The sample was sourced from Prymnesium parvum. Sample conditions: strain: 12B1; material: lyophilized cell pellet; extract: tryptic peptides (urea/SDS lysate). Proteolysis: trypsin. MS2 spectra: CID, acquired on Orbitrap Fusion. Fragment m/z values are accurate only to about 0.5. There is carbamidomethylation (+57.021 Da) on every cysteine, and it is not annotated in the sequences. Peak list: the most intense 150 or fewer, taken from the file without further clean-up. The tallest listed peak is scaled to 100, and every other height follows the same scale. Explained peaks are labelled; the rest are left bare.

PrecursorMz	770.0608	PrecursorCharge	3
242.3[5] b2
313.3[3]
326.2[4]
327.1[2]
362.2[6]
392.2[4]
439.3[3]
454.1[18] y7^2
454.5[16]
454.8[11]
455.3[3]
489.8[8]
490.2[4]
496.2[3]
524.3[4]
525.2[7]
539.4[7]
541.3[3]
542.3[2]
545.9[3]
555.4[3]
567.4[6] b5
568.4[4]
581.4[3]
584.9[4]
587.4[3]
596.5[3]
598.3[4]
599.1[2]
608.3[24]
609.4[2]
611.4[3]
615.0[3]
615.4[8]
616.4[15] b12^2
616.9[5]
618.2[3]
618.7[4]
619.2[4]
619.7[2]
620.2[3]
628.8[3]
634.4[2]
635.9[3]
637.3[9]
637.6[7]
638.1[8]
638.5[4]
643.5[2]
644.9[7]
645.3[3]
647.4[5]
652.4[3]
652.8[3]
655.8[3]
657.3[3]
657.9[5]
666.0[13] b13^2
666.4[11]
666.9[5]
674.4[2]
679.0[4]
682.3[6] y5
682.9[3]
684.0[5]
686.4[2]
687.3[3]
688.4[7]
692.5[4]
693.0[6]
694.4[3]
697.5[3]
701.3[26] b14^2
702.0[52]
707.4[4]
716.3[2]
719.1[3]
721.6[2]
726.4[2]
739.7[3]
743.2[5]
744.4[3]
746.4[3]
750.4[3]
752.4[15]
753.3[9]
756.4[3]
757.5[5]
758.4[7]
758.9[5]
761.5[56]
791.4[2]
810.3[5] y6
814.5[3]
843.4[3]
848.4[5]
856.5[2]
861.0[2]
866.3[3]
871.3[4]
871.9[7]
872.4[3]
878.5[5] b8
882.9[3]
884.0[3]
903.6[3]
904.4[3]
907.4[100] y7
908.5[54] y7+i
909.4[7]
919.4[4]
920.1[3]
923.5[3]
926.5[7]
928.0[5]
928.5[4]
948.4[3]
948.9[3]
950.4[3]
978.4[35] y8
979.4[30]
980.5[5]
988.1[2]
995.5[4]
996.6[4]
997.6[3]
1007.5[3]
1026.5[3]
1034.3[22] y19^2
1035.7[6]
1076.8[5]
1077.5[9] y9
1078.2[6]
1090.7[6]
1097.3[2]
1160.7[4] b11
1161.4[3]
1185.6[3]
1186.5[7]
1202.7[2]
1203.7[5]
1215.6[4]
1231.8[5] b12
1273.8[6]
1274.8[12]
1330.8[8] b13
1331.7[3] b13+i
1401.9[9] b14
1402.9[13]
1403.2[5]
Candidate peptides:
  LKPLDPTLGPQAVAPQAM[+15.9949]ECR (near certain)
Modified residues: oxidation on M18 | Elemental formula: C99H166N28O31S2 | Intensity explained: 33% | Cleavages seen: 9 of 20 | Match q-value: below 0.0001 | Protein's organism: Prymnesium parvum | Measured neutral mass: 2307.161 Da | Order taken from the database: L1-K2, P3-D5, P6-L8, G9-Q11, A17-R21